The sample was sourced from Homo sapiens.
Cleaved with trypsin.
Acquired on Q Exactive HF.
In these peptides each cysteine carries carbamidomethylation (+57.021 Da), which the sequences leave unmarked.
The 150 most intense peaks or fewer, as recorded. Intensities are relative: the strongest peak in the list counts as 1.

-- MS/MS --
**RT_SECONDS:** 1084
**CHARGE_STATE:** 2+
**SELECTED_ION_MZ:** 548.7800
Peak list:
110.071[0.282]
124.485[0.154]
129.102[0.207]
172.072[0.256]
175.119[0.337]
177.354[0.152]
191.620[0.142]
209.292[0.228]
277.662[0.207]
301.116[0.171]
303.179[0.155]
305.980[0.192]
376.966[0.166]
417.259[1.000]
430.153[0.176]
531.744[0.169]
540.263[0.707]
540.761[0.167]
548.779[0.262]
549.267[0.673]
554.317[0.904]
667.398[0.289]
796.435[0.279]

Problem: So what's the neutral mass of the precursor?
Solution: 1095.545 Da; that is (m/z − 1.00728) times 2.

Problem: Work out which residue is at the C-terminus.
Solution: Arginine (R)

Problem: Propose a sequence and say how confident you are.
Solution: NGEELHGGKR
Match confidence: 0.99
Competing matches: none

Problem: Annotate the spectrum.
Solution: 110.071 imm(H), 172.072 b2+, 175.119 y1+, 277.662 y5++, 301.116 b3+, 417.259 y4+, 430.153 b4+, 540.263 precursor-NH3++, 540.761 precursor-NH3++ isotope, 548.779 precursor++, 554.317 y5+, 667.398 y6+, 796.435 y7+

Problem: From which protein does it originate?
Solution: Vacuolar protein sorting-associated protein 35 (VPS35, Q96QK1), residues 686 to 695.